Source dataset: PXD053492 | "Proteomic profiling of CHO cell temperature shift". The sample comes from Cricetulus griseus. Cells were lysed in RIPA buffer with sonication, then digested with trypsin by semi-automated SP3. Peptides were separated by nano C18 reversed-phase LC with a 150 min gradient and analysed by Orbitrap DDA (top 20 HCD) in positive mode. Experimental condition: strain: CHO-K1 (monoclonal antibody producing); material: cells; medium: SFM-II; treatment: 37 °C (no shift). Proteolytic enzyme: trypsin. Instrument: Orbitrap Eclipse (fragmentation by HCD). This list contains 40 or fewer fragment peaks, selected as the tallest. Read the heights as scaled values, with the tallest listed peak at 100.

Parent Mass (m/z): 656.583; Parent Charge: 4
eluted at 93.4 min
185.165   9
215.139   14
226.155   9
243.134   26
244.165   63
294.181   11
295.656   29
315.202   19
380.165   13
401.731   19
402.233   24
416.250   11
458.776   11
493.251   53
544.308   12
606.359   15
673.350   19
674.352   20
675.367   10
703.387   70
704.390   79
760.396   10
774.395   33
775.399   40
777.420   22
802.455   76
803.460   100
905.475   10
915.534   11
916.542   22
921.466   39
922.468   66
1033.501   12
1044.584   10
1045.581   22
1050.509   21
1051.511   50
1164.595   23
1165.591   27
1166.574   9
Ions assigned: 294.181 (y2), 606.359 (y6), 777.420 (y8), 905.475 (y10), 1165.591 (b23^2), 703.387 (y7-NH3), 760.396 (y8-NH3)
Peptide: VGELKDDDFEKISELGAGNGGVVFK
ID confidence: low
Neutral mass: 2622.303 Da